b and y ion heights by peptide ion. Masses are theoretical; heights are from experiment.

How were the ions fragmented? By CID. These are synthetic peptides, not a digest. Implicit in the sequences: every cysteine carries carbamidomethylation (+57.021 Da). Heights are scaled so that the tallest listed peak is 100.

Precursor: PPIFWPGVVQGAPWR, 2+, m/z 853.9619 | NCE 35
308.197 7 b3
361.198 1 y2
455.265 12 b4
458.251 5 y3
485.267 1 y9^2+
529.288 1 y4
533.793 4 y10^2+
586.310 4 y5
626.833 3 y11^2+
641.345 20 b5
700.367 1 y12^2+
714.368 4 y6
738.397 1 b6
756.909 1 y13^2+
795.419 1 b7
805.436 6 y14^2+
813.437 7 y7
894.487 3 b8
912.505 2 y8
969.526 6 y9
993.556 2 b9
1066.579 100 y10
1121.614 1 b10
1178.636 1 b11
1249.673 4 b12
1252.659 19 y11
1399.727 12 y12
1512.811 2 y13
1532.805 1 b14
1609.864 1 y14

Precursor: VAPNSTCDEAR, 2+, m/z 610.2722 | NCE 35
171.113 1 b2
175.119 1 y1
246.156 1 y2
268.166 1 b3
375.199 1 y3
376.156 1 y6^2+
382.208 1 b4
419.672 1 y7^2+
469.241 1 b5
476.693 1 y8^2+
490.226 1 y4
525.219 100 y9^2+
560.738 4 y10^2+
570.288 1 b6
650.256 1 y5
730.319 1 b7
751.304 1 y6
838.336 2 y7
845.346 1 b8
952.379 1 y8
974.388 1 b9
1045.426 1 b10
1049.432 3 y9
1120.469 1 y10

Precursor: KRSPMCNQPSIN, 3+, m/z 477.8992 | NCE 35
133.061 1 y1
235.148 1 b4^2+
246.145 2 y2
285.203 1 b2
300.668 1 b5^2+
333.177 1 y3
372.235 1 b3
380.683 2 b6^2+
430.230 11 y4
437.705 2 b7^2+
469.288 14 b4
501.734 12 b8^2+
550.260 11 b9^2+
558.288 2 y5
593.776 28 b10^2+
600.329 1 b5
650.318 100 b11^2+
652.298 12 y11^2+
672.331 1 y6
760.359 1 b6
832.362 1 y7
874.402 1 b7

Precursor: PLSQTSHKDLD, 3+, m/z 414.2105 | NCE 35
134.045 4 y1
211.144 10 b2
247.129 2 y2
314.158 11 y5^2+
357.674 4 y6^2+
362.156 4 y3
376.190 9 b7^2+
408.198 7 y7^2+
426.235 3 b4
440.238 5 b8^2+
472.228 2 y8^2+
490.251 11 y4
497.751 20 b9^2+
515.744 100 y9^2+
527.282 2 b5
554.293 28 b10^2+
572.286 64 y10^2+
614.314 1 b6
627.310 12 y5
714.342 4 y6
751.373 1 b7
815.389 4 y7
879.468 1 b8
943.448 1 y8
994.495 1 b9
1030.480 1 y9

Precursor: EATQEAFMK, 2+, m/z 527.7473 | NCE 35
201.087 7 b2
278.153 54 y2
302.135 3 b3
313.154 1 y5^2+
377.184 15 y6^2+
425.222 77 y3
427.707 71 y7^2+
430.193 7 b4
463.226 4 y8^2+
496.259 95 y4
559.236 3 b5
625.301 100 y5
630.273 6 b6
753.360 25 y6
777.341 5 b7
854.408 24 y7
908.382 8 b8
925.445 1 y8

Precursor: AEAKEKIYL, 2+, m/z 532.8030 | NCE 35
201.087 15 b2
265.134 1 b5^2+
272.124 4 b3
295.165 29 y2
329.182 1 b6^2+
333.197 1 y5^2+
385.724 2 b7^2+
397.245 3 y6^2+
400.219 3 b4
408.249 3 y3
432.763 100 y7^2+
467.256 33 b8^2+
497.284 7 y8^2+
529.262 1 b5
536.344 2 y4
657.357 9 b6
665.387 18 y5
770.441 30 b7
793.482 8 y6
864.519 18 y7
933.504 4 b8
993.562 1 y8

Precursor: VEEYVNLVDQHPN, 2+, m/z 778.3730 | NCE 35
229.118 3 b2
230.114 2 y2
355.167 1 y6^2+
358.161 7 b3
367.172 8 y3
468.730 1 y8^2+
495.231 13 y4
518.265 1 y9^2+
521.224 15 b4
599.796 1 y10^2+
610.258 100 y5
620.293 28 b5
664.318 17 y11^2+
709.326 54 y6
712.346 4 b12^2+
728.839 2 y12^2+
734.336 7 b6
822.410 20 y7
847.420 27 b7
936.453 92 y8
946.488 47 b8
1035.522 25 y9
1061.515 10 b9
1189.573 10 b10
1198.585 14 y10
1326.632 8 b11
1327.628 11 y11
1456.670 1 y12

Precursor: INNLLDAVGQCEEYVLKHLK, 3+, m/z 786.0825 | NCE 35
228.134 2 b2
260.197 1 y2
263.179 1 y4^2+
342.177 10 b3
369.255 1 y6^2+
397.256 2 y3
450.787 1 y7^2+
455.261 10 b4
515.308 1 y8^2+
525.351 1 y4
568.345 6 b5
638.435 1 y5
683.372 3 b6
723.874 3 y11^2+
737.503 5 y6
752.385 42 y12^2+
754.409 4 b7
801.919 14 y13^2+
837.438 24 y14^2+
853.478 5 b8
894.951 66 y15^2+
900.567 1 y7
910.499 2 b9
951.493 100 y16^2+
980.496 1 b17^2+
1008.035 21 y17^2+
1029.609 1 y8
1038.558 1 b10
1049.025 2 b18^2+
1065.057 49 y18^2+
1105.567 2 b19^2+
1122.078 12 y19^2+
1158.652 1 y9
1198.589 1 b11
1318.682 1 y10
1327.631 1 b12
1456.674 1 b13
1673.868 1 y14

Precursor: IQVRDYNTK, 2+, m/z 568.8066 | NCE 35
242.150 13 b2
248.160 16 y2
249.163 2 b4^2+
263.137 1 y4^2+
341.218 2 b3
362.203 7 y3
398.701 3 y6^2+
445.230 1 b7^2+
448.235 5 y7^2+
495.754 12 b8^2+
497.319 12 b4
512.265 17 y8^2+
525.267 86 y4
612.346 100 b5
640.294 9 y5
775.410 14 b6
796.395 13 y6
889.453 45 b7
895.463 25 y7
990.500 45 b8
1023.522 1 y8